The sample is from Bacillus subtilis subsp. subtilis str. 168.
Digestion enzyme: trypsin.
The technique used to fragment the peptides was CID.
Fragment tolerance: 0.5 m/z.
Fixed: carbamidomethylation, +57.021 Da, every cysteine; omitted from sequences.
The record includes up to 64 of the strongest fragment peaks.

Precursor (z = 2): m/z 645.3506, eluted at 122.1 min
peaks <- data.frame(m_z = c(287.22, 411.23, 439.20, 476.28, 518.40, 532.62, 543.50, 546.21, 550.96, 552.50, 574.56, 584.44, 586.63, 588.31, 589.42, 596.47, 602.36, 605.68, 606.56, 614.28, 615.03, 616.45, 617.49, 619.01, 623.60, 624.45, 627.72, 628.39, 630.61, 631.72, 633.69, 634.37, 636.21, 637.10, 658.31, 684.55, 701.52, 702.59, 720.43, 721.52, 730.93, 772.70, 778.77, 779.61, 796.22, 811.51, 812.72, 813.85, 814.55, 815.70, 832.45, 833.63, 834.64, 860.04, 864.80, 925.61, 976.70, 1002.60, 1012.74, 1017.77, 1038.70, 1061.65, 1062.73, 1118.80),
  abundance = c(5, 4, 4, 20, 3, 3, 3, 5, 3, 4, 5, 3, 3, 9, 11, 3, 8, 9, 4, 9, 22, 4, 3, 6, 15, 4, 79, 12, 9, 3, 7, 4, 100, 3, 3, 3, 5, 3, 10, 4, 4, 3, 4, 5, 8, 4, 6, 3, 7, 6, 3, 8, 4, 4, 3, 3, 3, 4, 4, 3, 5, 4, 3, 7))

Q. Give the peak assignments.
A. 476.28 (y4+); 589.42 (y5+ +L); 1017.77 (y9+); 1118.80 (y10+ +T); 588.31 (b5+); 701.52 (b6+ +L); 814.55 (b7+ +L); 636.21 (prec-H2O++)

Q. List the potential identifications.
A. (+43.01)-QTSDLLLSLEK - fairly confident, 90%

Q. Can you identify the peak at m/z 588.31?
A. That peak, m/z 588.31, is b5+: the first 5 residues (QTSDL), charge 1+.